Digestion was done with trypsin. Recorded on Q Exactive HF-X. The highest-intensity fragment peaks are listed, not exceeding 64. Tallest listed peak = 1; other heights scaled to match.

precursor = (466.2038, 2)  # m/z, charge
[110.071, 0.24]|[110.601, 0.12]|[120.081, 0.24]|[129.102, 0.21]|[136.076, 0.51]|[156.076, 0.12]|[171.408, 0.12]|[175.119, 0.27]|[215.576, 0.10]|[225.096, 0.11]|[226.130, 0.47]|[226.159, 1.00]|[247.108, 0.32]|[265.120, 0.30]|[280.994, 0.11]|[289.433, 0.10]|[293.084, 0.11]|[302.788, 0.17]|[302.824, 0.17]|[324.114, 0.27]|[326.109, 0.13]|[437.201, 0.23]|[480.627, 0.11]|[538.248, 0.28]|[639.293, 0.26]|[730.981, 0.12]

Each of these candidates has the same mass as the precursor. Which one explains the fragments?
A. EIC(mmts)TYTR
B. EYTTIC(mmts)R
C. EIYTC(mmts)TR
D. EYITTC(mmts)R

Best fit: B
Matching b and y ions: 1 for A, 5 for B, 1 for C and 3 for D.

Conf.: almost certain
What each peak is: Y immonium at 136.076, y1 at 175.119, a2 at 265.120, y2 at 324.114, y3 at 437.201, y4 at 538.248, y5 at 639.293